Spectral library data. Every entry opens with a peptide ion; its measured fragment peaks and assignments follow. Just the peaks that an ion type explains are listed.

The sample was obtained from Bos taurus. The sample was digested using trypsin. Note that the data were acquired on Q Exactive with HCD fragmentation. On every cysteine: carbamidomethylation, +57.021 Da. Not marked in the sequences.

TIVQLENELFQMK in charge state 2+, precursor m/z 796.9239
147.113 121 y1
185.164 50 internal-IV-CO
187.144 999 a2
197.128 84 b2-H2O
200.139 36 internal-VQ-CO
213.160 58 internal-IV
214.154 58 internal-QL-CO
215.139 940 b2
225.122 42 internal-LE-H2O
228.134 431 internal-VQ
233.165 39 internal-LF-CO
242.150 65 internal-QL
243.134 37 internal-LE
244.092 39 internal-EN
261.158 40 internal-LF
276.134 44 internal-FQ
278.153 164 y2
296.196 40 b3-H2O
314.207 174 b3
341.219 120 internal-IVQ
357.177 52 internal-LEN
371.191 38 internal-QLE
388.202 97 y3-H2O
389.182 99 y3-NH3
406.212 181 y3
424.255 33 b4-H2O
442.268 118 b4
486.218 39 internal-LENE
537.336 34 b5-H2O
553.281 311 y4
555.349 48 b5
631.315 157 y10-H2O++
666.368 202 y5
777.398 31 y6-H2O
892.420 35 y7-NH3
909.452 291 y7
927.474 40 b8
1020.477 87 y8-H2O
1038.491 512 y8
1134.549 40 y9-NH3
1151.577 647 y9
1261.615 64 y10-H2O
1262.613 212 y10-NH3
1279.637 262 y10
1361.675 35 y11-NH3
1378.707 246 y11
How sure: very high

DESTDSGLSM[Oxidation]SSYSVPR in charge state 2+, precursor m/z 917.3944
175.119 93 y1
217.082 148 a2
245.076 243 b2
272.172 999 y2
304.115 65 a3
314.099 75 b3-H2O
332.111 81 b3
371.241 160 y3
415.144 64 b4-H2O
458.271 203 y4
621.338 111 y5
708.367 92 y6
786.352 60 y15-H2O++
787.305 60 b8-H2O
795.396 234 y7
805.312 64 b8
878.436 54 y8-CH4SO
942.436 167 y8
965.468 251 y9-CH4SO
1029.465 525 y9
1135.578 124 y11-CH4SO
1142.563 124 y10
1199.590 286 y11
1222.610 72 y12-CH4SO
1286.594 196 y12
1401.633 112 y13
How sure: very high